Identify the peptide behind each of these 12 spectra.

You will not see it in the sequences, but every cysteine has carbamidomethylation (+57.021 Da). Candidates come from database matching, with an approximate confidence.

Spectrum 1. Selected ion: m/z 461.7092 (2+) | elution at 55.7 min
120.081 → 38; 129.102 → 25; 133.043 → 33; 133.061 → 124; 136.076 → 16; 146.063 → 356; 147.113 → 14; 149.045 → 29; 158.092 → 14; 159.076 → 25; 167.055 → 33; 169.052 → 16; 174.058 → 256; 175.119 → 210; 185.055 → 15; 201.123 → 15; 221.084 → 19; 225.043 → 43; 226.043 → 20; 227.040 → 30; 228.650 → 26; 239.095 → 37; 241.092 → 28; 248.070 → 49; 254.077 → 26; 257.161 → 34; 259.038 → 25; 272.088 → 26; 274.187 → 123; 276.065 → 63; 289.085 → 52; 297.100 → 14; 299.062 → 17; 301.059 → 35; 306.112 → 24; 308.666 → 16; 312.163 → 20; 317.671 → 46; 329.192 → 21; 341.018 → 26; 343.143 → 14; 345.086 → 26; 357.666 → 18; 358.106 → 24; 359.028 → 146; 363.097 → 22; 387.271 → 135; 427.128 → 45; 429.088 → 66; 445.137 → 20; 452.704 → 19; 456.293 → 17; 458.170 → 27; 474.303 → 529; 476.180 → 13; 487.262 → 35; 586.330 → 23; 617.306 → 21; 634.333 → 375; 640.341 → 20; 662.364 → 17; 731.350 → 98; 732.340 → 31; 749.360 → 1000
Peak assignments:
133.043: imm C(cam)
146.063: a1
158.092: y1-NH3
174.058: b1
175.119: y1
201.123: SL internal
228.650: y4-H2O++
248.070: CS internal
257.161: y2-NH3
274.187: y2
276.065: DC internal
289.085: b2
308.666: y5-H2O++
317.671: y5++
345.086: DCS-H2O internal
363.097: DCS internal
387.271: y3
452.704: precursor-H2O++
456.293: y4-H2O
474.303: y4
476.180: DCSL internal
617.306: y5-NH3
634.333: y5
731.350: y6-H2O
732.340: y6-NH3
749.360: y6
Possible sequences:
  [+42.0106]-MDCSLVR: 99%

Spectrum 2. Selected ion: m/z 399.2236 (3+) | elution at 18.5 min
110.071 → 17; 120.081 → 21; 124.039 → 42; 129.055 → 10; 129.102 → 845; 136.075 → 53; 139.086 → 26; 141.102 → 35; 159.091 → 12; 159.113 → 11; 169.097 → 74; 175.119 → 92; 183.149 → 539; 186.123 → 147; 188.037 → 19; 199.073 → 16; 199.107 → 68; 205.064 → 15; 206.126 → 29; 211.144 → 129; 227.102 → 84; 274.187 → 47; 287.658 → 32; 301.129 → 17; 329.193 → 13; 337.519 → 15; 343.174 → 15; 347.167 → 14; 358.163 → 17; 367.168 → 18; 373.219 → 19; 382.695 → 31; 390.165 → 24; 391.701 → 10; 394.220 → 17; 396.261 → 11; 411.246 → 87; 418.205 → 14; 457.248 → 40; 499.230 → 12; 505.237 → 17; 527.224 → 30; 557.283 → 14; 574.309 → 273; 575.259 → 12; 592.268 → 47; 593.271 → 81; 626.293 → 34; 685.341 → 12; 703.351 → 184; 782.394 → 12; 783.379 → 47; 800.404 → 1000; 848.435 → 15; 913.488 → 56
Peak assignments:
110.071: imm H
136.075: imm Y
169.097: b2-NH3
175.119: y1
183.149: PL-CO internal
186.123: b2
199.107: PE-CO internal
206.126: y3++
211.144: PL internal
227.102: PE internal
274.187: y2
287.658: y4++
301.129: YH internal
337.519: y8+++
343.174: y5-H2O++
390.165: PEY internal
391.701: y6-H2O++
394.220: y3-NH3
396.261: b4
411.246: y3
457.248: y7++
527.224: PEYH internal
557.283: y4-NH3
574.309: y4
626.293: PEYHV internal
685.341: y5-H2O
703.351: y5
782.394: y6-H2O
783.379: y6-NH3
800.404: y6
913.488: y7
Possible sequences:
  GKPLPEYHVR: 99%

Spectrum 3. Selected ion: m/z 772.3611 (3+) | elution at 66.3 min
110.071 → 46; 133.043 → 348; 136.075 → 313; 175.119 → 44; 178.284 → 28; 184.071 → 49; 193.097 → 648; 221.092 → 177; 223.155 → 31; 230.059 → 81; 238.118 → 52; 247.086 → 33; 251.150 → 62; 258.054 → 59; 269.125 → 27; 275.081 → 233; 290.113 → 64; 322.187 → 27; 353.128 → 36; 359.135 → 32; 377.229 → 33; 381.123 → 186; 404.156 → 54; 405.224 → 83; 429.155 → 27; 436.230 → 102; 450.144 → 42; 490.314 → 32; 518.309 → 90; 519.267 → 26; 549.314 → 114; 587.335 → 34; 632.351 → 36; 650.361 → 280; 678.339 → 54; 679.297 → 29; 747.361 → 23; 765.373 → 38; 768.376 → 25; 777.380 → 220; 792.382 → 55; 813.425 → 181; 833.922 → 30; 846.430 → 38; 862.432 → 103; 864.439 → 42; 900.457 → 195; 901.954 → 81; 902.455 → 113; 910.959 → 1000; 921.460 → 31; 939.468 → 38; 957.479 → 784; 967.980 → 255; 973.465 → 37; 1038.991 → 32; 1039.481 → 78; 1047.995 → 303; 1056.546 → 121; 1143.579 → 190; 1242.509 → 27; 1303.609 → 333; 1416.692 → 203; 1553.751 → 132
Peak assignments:
110.071: imm H
133.043: imm C(cam)
136.075: imm Y
175.119: y1
193.097: a2
221.092: b2
223.155: IH-CO internal
247.086: CN-CO internal
251.150: IH internal
269.125: NPG internal
275.081: CN internal
322.187: y2
353.128: a3
381.123: b3
404.156: CSVG internal
405.224: PGIH internal
429.155: CNPG internal
436.230: y3
518.309: PGIHL internal
549.314: y4
632.351: y5-H2O
650.361: y5
678.339: PGIHLC internal
768.376: y13-H2O++
777.380: y13++
813.425: y6
833.922: y14++
862.432: y15++
900.457: y7
901.954: y16-H2O++
902.455: y16-H2O++ isotope
910.959: y16++
939.468: y8-H2O
957.479: y8
967.980: y17++
1038.991: y18-H2O++
1039.481: y18-NH3++
1047.995: y18++
1056.546: y9
1143.579: y10
1242.509: b11-NH3
1303.609: y11
1416.692: y12
1553.751: y13
Possible sequences:
  GYCNPGIHLCSVGSYTINFR: 99%

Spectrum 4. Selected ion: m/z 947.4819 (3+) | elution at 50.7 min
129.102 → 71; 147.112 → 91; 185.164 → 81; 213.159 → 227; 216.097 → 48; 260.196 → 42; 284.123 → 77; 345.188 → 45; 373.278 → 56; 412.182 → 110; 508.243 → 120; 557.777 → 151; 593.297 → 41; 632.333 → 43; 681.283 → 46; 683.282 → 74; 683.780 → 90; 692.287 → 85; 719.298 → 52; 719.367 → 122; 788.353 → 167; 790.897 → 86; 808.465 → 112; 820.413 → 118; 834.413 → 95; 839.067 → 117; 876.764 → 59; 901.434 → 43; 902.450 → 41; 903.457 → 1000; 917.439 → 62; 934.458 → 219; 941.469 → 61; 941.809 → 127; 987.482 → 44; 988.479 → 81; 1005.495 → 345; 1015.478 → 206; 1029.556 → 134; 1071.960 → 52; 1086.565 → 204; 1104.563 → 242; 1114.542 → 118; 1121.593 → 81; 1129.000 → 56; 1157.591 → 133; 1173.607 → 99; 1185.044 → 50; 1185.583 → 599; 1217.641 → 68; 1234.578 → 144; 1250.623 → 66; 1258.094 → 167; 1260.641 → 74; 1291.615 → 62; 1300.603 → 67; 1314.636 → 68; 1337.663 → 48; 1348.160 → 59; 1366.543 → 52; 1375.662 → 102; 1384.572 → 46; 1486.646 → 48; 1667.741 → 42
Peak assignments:
129.102: y1-H2O
147.112: y1
185.164: a2
213.159: b2
260.196: y2
373.278: y3
790.897: b14++
808.465: b7
834.413: b15++
839.067: y24+++
876.764: y25+++
941.469: precursor-H2O+++
941.809: precursor-NH3+++
1029.556: y10
1086.565: y11
1104.563: b10-NH3
1121.593: b10
1173.607: y12
1234.578: b24++
1250.623: b11
1258.094: y24++
1260.641: y13
1314.636: y25++
1337.663: b12
1375.662: y14
Possible sequences:
  LVIPNRDPTDESKDSSGPANSTADLLK: 99%

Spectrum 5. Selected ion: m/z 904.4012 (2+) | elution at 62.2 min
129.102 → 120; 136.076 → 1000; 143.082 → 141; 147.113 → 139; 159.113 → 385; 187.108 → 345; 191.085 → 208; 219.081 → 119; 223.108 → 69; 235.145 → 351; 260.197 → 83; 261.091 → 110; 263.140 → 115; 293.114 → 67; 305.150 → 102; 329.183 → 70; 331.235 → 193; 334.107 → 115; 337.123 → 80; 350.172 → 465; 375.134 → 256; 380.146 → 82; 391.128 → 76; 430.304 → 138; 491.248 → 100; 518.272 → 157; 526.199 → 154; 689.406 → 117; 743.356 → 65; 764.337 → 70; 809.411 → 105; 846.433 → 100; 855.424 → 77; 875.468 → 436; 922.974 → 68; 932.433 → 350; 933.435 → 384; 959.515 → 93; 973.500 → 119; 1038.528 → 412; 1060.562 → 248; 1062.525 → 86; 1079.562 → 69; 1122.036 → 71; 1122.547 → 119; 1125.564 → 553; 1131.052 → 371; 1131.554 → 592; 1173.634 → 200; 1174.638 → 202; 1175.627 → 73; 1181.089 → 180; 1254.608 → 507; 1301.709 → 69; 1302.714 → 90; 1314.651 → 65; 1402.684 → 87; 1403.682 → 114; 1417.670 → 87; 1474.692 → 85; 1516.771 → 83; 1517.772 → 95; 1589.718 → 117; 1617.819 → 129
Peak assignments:
129.102: y1-H2O
136.076: imm Y
147.113: y1
191.085: a2
219.081: b2
260.197: y2
331.235: y3
334.107: b3
380.146: YES internal
391.128: b4
430.304: y4
689.406: y6
875.468: y8
1038.528: y9
1125.564: y10
1254.608: y11
1417.670: y12
1474.692: y13
1589.718: y14
Possible sequences:
  SMDGYESYGECVVALK: 99%

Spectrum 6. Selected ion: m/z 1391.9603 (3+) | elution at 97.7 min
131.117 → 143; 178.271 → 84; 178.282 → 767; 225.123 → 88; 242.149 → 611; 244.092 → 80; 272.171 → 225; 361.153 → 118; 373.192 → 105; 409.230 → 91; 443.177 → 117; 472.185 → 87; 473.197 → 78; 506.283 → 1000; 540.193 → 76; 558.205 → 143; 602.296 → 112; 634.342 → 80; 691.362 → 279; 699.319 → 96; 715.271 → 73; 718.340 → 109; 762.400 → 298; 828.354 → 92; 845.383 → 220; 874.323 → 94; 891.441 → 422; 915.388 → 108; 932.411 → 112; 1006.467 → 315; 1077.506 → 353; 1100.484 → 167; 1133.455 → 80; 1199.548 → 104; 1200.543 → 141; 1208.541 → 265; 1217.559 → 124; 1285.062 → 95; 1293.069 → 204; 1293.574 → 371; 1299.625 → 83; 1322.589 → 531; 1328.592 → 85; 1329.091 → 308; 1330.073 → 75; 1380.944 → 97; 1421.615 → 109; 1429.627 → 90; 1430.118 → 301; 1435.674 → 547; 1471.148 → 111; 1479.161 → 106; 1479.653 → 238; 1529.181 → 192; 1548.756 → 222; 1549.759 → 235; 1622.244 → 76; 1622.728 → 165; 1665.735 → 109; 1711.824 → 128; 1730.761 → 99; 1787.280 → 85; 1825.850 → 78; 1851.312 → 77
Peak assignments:
225.123: b2-NH3
242.149: b2
244.092: NE internal
272.171: y2
361.153: QMT internal
373.192: b3
409.230: y3
443.177: PTED internal
506.283: y4
558.205: PTEDD internal
602.296: b6
634.342: y5
691.362: y6
718.340: y13++
762.400: y7
828.354: b8-NH3
845.383: b8
891.441: y8
915.388: b9-NH3
932.411: b9
1006.467: y9
1077.506: y10
1100.484: b10-H2O
1199.548: b11-H2O
1200.543: b11-NH3
1208.541: y11
1217.559: b11
1293.069: y23++
1293.574: y23++ isotope
1322.589: y12
1328.592: y24++
1429.627: y26++
1435.674: y13
1479.161: y27++
1479.653: y27++ isotope
1548.756: y14
1549.759: y14 isotope
1711.824: y15
1825.850: y16
Possible sequences:
  LQMTGANESWVVSDAPTEDDMANYILNMADEAGQPHRP: 99%

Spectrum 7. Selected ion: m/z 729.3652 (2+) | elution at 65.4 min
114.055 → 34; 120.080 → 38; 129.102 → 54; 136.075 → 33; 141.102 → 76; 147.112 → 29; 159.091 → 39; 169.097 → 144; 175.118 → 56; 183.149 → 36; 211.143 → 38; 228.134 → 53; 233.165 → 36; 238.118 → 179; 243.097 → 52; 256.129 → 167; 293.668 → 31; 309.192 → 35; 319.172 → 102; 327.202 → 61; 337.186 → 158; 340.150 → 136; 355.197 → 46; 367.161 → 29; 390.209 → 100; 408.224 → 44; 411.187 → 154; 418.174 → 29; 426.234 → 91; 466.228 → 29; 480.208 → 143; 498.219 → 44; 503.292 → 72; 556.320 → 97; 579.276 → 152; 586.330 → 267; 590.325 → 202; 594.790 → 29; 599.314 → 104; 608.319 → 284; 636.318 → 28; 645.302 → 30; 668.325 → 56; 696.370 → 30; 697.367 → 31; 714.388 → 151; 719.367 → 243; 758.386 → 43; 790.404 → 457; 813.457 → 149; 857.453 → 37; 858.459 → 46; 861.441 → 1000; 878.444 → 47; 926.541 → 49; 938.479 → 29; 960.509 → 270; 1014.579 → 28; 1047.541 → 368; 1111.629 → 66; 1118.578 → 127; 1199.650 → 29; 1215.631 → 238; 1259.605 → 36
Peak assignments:
114.055: b1
141.102: PA-CO internal
169.097: PA internal
175.118: y1
238.118: PAS-H2O internal
243.097: b2
256.129: PAS internal
319.172: y3
340.150: b3
355.197: PASV internal
390.209: y4
411.187: b4
426.234: PASVA internal
480.208: b5-H2O
498.219: b5
503.292: y5
579.276: b6-H2O
590.325: y6
599.314: y13-H2O++
608.319: y13++
668.325: b7
719.367: y7
790.404: y8
861.441: y9
960.509: y10
1047.541: y11
1118.578: y12
1215.631: y13
Possible sequences:
  [+42.0106]-AEPASVAAESLAGSR: 99%

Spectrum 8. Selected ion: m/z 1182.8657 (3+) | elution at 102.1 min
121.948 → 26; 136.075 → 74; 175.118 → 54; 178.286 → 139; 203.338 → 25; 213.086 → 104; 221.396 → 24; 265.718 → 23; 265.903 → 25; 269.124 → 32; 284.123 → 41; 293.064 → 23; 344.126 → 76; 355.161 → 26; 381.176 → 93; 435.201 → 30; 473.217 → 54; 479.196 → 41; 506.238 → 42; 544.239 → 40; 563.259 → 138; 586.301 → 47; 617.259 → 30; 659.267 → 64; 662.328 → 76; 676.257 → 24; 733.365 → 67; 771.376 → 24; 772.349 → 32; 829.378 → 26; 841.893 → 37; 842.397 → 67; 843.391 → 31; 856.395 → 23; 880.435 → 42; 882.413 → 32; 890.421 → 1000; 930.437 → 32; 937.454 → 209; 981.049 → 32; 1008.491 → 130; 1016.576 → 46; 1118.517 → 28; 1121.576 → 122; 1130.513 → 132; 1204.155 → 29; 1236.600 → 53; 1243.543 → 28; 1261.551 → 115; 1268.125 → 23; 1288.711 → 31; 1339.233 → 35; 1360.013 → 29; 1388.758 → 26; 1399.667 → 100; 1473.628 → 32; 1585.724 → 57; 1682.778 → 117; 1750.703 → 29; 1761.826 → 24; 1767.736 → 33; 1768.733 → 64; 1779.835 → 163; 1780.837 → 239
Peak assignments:
136.075: imm Y
175.118: y1
213.086: PD internal
284.123: PGE internal
344.126: MPD internal
381.176: PPGE internal
435.201: y3
473.217: b5
506.238: y4
544.239: PPGEY internal
563.259: y5
586.301: b6
659.267: PPGEYD internal
662.328: y6
733.365: y7
829.378: b9
841.893: y16++
842.397: y16++ isotope
880.435: y8
890.421: y17++
930.437: b10
937.454: y9
1008.491: y10
1121.576: y11
1130.513: b12
1236.600: y12
1243.543: b13-H2O
1261.551: b13
1399.667: y13
1473.628: b15
1585.724: y15
1682.778: y16
1761.826: y17-H2O
1767.736: b17
1768.733: b17 isotope
1779.835: y17
1780.837: y17 isotope
Possible sequences:
  AGCALLGGETAEMPDMYPPGEYDLAGFAVGAMER: 99%

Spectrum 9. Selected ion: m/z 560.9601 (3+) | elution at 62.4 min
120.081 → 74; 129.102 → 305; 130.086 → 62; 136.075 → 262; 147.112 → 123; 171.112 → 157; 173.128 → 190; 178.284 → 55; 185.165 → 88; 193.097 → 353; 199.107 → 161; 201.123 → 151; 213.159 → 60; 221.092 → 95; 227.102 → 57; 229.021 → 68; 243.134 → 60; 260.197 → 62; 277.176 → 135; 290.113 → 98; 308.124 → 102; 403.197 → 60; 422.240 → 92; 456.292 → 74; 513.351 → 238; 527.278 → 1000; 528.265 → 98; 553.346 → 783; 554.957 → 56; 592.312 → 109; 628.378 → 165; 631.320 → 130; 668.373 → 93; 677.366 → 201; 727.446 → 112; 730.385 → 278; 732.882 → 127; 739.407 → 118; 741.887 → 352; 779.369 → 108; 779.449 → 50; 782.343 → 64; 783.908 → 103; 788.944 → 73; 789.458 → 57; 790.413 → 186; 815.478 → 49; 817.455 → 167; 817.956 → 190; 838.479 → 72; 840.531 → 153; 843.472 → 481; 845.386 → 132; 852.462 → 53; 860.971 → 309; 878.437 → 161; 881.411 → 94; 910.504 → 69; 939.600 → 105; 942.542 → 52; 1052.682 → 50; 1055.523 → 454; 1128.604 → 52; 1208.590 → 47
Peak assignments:
120.081: imm F
129.102: y1-H2O
130.086: y1-NH3
136.075: imm Y
147.112: y1
171.112: a2
199.107: b2
260.197: y2
527.278: y13+++
528.265: y8++
554.957: precursor-H2O+++
592.312: y9++
677.366: y11++
732.882: y12-H2O++
741.887: y12++
790.413: y13++
845.386: y6
1055.523: y8
Possible sequences:
  TPEGLKPLDCFYLK: 99%

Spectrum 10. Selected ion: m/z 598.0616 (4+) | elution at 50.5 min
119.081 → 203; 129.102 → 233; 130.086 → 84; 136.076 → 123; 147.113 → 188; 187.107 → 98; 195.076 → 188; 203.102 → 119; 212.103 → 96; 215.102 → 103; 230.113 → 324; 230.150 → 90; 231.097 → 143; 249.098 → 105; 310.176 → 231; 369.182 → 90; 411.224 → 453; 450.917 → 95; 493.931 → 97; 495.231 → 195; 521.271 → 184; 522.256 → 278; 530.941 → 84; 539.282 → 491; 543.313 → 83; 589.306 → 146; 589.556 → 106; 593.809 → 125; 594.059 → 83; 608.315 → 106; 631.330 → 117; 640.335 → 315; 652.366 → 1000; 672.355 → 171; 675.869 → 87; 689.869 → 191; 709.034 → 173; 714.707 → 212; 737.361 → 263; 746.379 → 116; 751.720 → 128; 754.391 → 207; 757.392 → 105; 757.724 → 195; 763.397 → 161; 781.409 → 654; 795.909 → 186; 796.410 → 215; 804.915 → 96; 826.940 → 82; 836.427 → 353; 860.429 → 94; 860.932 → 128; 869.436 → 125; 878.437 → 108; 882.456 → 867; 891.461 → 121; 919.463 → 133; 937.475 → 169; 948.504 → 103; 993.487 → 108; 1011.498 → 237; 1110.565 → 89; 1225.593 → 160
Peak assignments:
129.102: y1-H2O
130.086: y1-NH3
136.076: imm Y
147.113: y1
187.107: VD-CO internal
203.102: ET-CO internal
212.103: b2-H2O
215.102: VD internal
230.113: b2
230.150: TK internal
231.097: ET internal
310.176: y2
369.182: b6++
411.224: y3
495.231: b4
521.271: y4-H2O
522.256: y4-NH3
539.282: y4
593.809: precursor-NH3++++
594.059: precursor-NH3++++ isotope
608.315: b5
631.330: b11-H2O++
640.335: b11++
652.366: y5
689.869: b12++
737.361: b6
754.391: b13++
763.397: y19+++
781.409: y6
795.909: b14-H2O++
796.410: b14-H2O++ isotope
804.915: b14++
826.940: y14++
836.427: b7
860.429: b15-H2O++
860.932: b15-H2O++ isotope
869.436: b15++
882.456: y7
891.461: y15++
919.463: b8-H2O
937.475: b8
993.487: y8-H2O
1011.498: y8
1110.565: y9
1225.593: y10
Possible sequences:
  TQQHLEVTKVDVETELQTYK: 99%

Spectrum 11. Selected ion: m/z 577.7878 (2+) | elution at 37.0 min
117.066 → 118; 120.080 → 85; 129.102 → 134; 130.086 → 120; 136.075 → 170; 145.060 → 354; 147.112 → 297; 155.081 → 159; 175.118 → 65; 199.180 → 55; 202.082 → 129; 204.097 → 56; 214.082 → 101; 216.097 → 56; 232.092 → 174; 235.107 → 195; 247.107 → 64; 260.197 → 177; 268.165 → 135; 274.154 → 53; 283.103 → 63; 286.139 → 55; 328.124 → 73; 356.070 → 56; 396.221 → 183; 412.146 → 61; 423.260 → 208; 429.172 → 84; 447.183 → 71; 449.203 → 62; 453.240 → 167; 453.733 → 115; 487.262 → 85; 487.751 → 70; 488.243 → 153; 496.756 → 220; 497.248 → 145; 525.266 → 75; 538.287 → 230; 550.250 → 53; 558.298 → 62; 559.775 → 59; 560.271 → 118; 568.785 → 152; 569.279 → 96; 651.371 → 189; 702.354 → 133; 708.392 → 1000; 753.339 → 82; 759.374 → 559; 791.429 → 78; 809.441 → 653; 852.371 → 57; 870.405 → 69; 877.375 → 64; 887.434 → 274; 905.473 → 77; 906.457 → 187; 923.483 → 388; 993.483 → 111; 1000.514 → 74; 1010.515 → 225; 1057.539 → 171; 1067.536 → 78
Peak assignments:
117.066: a2
129.102: y1-H2O
130.086: y1-NH3
136.075: imm Y
145.060: b2
147.112: y1
202.082: SN internal
204.097: a3
214.082: b3-H2O
216.097: NT internal
232.092: b3
260.197: y2
286.139: GLD internal
328.124: b4-H2O
396.221: y7-H2O++
423.260: y3
429.172: b5-H2O
447.183: b5
449.203: GLDY internal
453.240: y8-H2O++
453.733: y8-NH3++
496.756: y9-H2O++
497.248: y9-NH3++
525.266: y10-H2O++
538.287: y4
568.785: precursor-H2O++
569.279: precursor-NH3++
651.371: y5
708.392: y6
791.429: y7-H2O
809.441: y7
877.375: b9-H2O
905.473: y8-H2O
906.457: y8-NH3
923.483: y8
993.483: y9-NH3
1010.515: y9
1067.536: y10
Possible sequences:
  SGSNTGLDYIK: 99%

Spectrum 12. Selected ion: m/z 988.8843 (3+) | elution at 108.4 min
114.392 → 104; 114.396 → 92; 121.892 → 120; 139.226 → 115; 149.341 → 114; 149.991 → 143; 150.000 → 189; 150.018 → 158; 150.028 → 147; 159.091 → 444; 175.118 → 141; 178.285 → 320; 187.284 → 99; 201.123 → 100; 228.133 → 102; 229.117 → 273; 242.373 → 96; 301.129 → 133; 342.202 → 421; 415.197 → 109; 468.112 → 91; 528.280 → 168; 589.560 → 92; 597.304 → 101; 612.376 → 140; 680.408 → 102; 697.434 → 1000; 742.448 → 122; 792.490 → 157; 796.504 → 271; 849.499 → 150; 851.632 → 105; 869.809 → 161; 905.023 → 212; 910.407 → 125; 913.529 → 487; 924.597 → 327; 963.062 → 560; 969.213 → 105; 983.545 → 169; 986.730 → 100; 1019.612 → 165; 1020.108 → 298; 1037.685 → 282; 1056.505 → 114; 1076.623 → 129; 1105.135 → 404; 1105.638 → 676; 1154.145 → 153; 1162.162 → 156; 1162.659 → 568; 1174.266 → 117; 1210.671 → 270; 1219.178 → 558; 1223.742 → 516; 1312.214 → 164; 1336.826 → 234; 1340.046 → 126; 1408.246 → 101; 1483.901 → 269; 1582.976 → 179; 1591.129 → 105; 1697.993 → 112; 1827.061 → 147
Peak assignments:
159.091: imm W
175.118: y1
201.123: a2
228.133: NL internal
229.117: b2
301.129: WN internal
342.202: b3
415.197: DLW internal
528.280: b4
612.376: y11++
680.408: y6-NH3
697.434: y6
742.448: y13++
796.504: y7
849.499: y15++
905.023: y16-NH3++
910.407: b8-NH3
913.529: y16++
924.597: y8
963.062: y17++
1019.612: y18++
1020.108: y18++ isotope
1037.685: y9
1076.623: y19++
1105.135: y20++
1105.638: y20++ isotope
1162.162: y21++
1210.671: y22-NH3++
1219.178: y22++
1223.742: y11
1312.214: y23++
1336.826: y12
1483.901: y13
1582.976: y14
1697.993: y15
Possible sequences:
  IDLWNNGNLVQDVFLGEIKVPVNVLR: 99%

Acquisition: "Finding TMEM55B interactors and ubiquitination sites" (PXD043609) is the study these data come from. Origin (species): Homo sapiens. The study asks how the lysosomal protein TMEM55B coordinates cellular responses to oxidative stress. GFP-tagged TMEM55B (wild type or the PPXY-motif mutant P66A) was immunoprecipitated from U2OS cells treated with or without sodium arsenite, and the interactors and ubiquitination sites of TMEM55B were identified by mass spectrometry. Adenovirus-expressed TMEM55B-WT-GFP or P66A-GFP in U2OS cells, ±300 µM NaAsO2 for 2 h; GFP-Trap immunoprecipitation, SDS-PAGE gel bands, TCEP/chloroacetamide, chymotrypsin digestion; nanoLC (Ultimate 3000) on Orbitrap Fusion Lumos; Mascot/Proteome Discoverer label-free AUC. Recorded for this sample: strain: U2OS; material: cells; genotype: overexpression of TMEM55B-GFP; extract: GFP immunoprecipitation, gel bands. Spectra were acquired by HCD fragmentation; the instrument was Orbitrap Fusion Lumos.